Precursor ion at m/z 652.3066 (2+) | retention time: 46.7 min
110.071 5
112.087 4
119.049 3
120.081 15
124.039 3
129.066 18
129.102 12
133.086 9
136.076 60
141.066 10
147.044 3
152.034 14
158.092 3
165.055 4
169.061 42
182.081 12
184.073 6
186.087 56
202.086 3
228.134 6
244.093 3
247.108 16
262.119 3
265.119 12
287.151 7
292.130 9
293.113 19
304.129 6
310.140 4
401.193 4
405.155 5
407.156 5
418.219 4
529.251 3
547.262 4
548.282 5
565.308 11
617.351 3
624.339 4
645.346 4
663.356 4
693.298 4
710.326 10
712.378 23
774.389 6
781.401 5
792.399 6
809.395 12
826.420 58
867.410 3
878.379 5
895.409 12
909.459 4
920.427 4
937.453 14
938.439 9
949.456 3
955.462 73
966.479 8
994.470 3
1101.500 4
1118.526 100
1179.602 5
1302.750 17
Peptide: GQYENFRVQY - 99%
Modified residues: none | Chemical formula: C59H82N16O18 | Calculated mass: 1302.5993 Da | Matched intensity: 73% | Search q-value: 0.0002 | Protein match: Zinc finger CCCH domain-containing protein 18 (ZC3H18, Q86VM9) | Organism: Homo sapiens | Order taken from the database: G1-Q2
Ions assigned:
110.071 5 ?
112.087 4 imm. R-NH3
119.049 3 ?
120.081 15 imm. F
124.039 3 ?
129.066 18 ?
129.102 12 ?
133.086 9 ?
136.076 60 imm. Y
141.066 10 ?
147.044 3 ?
152.034 14 ?
158.092 3 a2
165.055 4 ?
169.061 42 b2-NH3
182.081 12 y1
184.073 6 ?
186.087 56 b2
202.086 3 ?
228.134 6 int. VQ
244.093 3 int. EN
247.108 16 ?
262.119 3 int. NF
265.119 12 ?
287.151 7 ?
292.130 9 y2-H2O
293.113 19 y2-NH3
304.129 6 ?
310.140 4 y2
401.193 4 ?
405.155 5 ?
407.156 5 int. YEN
418.219 4 int. NFR
529.251 3 ?
547.262 4 int. ENFR
548.282 5 y4-NH3
565.308 11 y4
617.351 3 ?
624.339 4 ?
645.346 4 ?
663.356 4 ?
693.298 4 ?
710.326 10 ?
712.378 23 y5
774.389 6 ?
781.401 5 ?
792.399 6 ?
809.395 12 y6-NH3
826.420 58 y6
867.410 3 a7
878.379 5 b7-NH3
895.409 12 b7
909.459 4 ?
920.427 4 ?
937.453 14 y7-H2O
938.439 9 y7-NH3
949.456 3 ?
955.462 73 y7
966.479 8 a8
994.470 3 b8
1101.500 4 y8-NH3
1118.526 100 y8
1179.602 5 ?
1302.750 17 ?

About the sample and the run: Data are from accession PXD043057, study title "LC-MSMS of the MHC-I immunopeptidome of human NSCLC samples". The origin of the sample is Homo sapiens. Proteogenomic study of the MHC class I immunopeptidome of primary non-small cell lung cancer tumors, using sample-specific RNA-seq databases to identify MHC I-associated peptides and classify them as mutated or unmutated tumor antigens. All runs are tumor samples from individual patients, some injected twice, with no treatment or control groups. Sample conditions: material: lung tumor tissue; clinical group: non-small cell lung carcinoma; extract: MHC class I immunoprecipitation (W6/32), eluted peptides. The peptides went into the measurement without being digested by a protease. Run on orbitrap.